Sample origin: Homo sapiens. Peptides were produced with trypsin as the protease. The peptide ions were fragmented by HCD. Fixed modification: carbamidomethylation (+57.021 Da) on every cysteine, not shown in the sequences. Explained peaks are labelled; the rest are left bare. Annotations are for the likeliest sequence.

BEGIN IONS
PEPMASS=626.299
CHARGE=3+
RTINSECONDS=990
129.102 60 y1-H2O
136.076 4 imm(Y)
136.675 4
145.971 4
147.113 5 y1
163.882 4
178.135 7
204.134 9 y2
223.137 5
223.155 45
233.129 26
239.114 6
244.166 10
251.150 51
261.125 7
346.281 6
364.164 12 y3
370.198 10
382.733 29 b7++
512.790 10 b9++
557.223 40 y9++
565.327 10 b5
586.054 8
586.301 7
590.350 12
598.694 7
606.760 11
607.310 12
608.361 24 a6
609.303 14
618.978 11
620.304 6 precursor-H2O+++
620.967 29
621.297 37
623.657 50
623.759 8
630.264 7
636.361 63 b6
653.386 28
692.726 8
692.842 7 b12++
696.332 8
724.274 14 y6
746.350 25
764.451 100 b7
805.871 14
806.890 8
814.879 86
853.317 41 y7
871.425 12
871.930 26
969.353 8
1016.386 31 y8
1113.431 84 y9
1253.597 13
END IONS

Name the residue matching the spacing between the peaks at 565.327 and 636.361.
The spacing comes out at 71.034. That corresponds to alanine (A), residue mass 71.037.

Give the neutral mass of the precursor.
It is 1875.875 Da, since (m/z − 1.00728) × 3 gives that value.

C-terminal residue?
Lysine, i.e. K.

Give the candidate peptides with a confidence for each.
RIHTGAKPYECAECGK (0.99)

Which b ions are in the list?
b5, b6, b7, b9 and b12.